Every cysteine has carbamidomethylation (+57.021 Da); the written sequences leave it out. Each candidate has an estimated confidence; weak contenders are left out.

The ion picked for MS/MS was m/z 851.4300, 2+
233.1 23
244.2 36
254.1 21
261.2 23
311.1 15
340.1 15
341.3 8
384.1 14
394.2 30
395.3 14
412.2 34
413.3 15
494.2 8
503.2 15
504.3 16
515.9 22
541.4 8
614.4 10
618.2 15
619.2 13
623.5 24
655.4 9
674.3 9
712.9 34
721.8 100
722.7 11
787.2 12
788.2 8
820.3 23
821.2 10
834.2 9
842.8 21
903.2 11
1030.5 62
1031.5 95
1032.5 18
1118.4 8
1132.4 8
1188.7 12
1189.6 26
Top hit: EMPVGGTPISDDLSRK (firm, 99%)
PTMs: none; Elemental formula: C71H120N20O26S; Calculated mass: 1700.8403 Da; Share of listed intensity explained: 38%; Backbone bonds with an ion: 7 of 15; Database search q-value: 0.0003; Protein: Spore germination protein GerM (gerM, P39072)
What each peak is: a2 at 233.1, b3-18 at 340.1, y4 at 503.2, y9^2 at 515.9, y12-18^2 at 614.4, y5 at 618.2, y12^2 at 623.5, y14^2 at 721.8, y15^2 at 787.2, y7 at 820.3, y7+i at 821.2, y9 at 1030.5

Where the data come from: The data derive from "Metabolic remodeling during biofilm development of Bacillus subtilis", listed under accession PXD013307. organism=Bacillus subtilis subsp. subtilis NCIB 3610 = ATCC 6051 = DSM 10. enzyme=trypsin. These are HCD spectra. Fragment masses are of low resolution, good to about 0.5 m/z.